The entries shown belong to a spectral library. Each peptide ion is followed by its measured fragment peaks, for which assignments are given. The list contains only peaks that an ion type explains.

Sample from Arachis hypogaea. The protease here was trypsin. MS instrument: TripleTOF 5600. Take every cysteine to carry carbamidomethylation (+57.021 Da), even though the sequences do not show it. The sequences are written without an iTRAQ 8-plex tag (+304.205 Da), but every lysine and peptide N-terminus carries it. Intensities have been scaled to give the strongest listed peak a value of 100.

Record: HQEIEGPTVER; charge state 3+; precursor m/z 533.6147
110.072	22	Imm-H
175.117	25	y1
285.667	24	b2(2+)
350.193	32	b3(2+)
414.282	30	a1
442.276	32	b1
641.322	12	y6-17
658.347	100	y6
671.376	12	a3
699.382	30	b3
769.380	15	y7-18
787.397	44	y7
900.482	33	y8
1029.530	12	y9
ID confidence: 0.99

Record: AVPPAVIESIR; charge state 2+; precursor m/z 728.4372
141.102	3	int(PA-28)
158.094	1	y1-17
169.099	1	int(PA)
175.120	5	y1
266.150	2	int(PPA)
268.166	2	int(PAV)
305.212	4	cleaved tag
348.253	4	a1
365.220	7	int(VPPA)
375.240	9	y3
376.247	57	b1
447.322	11	a2
475.315	39	b2
478.301	3	int(PPAVI)
607.343	2	int(PPAVIE)
787.476	1	y7
884.516	8	y8
964.546	4	y9-17
981.572	92	y9
1080.639	23	y10
1455.874	100	p
ID confidence: 0.99